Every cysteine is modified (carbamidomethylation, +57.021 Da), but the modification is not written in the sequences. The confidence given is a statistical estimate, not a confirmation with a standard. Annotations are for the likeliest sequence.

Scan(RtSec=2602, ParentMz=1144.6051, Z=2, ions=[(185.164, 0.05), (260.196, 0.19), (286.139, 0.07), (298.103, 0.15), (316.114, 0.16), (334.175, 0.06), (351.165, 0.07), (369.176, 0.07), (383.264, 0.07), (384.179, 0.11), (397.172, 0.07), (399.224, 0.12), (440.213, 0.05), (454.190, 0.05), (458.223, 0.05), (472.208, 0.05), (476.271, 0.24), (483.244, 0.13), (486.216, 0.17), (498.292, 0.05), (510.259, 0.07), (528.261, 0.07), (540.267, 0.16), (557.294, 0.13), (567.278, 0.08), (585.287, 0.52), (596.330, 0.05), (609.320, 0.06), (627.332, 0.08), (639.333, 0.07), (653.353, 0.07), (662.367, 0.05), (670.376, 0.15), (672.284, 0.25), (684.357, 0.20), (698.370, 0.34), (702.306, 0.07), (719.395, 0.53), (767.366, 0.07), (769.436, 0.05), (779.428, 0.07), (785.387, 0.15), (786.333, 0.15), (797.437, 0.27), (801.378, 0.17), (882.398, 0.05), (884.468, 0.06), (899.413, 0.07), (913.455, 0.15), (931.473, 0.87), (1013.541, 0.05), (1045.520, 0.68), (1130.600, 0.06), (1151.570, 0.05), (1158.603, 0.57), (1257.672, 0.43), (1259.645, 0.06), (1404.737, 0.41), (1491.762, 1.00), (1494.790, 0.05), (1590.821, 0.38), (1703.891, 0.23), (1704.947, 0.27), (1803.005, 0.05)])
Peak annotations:
- y2, 260.196
- y4, 476.271
- y6, 662.367
- y7, 719.395
- y9, 931.473
- y10, 1045.520
- y11, 1158.603
- y12, 1257.672
- y13, 1404.737
- y14, 1491.762
- y15, 1590.821
- y16, 1703.891
- y17, 1803.005
- b5, 486.216
- b6, 585.287
- b7, 698.370
- b8, 797.437
- b9, 884.468
- b11, 1130.600
- y9-H2O, 913.455
- b6-H2O, 567.278
- b8-H2O, 779.428
- b10-H2O, 1013.541
- a5, 458.223
- a6, 557.294
- a7, 670.376
- internal GEV, 286.139
- internal EGE-H2O, 298.103
- internal EGE, 316.114
- internal VSF, 334.175
- internal GEVL, 399.224
- internal INPD, 440.213
Putative peptide: GIEGEVLVSFVINPDGSVTDIK
Assignment confidence: 99%
Next best: none close
Molecular formula: C102H166N24O35; Monoisotopic mass: 2287.1947 Da; Intensity explained: 73%; Bond coverage: 13 of 21; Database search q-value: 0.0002; Observed mass: 2287.196 Da

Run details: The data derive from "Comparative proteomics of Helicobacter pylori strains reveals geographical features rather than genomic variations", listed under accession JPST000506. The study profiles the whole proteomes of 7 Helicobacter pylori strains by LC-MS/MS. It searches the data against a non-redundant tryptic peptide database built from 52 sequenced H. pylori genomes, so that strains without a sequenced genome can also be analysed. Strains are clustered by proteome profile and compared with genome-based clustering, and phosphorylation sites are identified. The proteins had been digested by trypsin.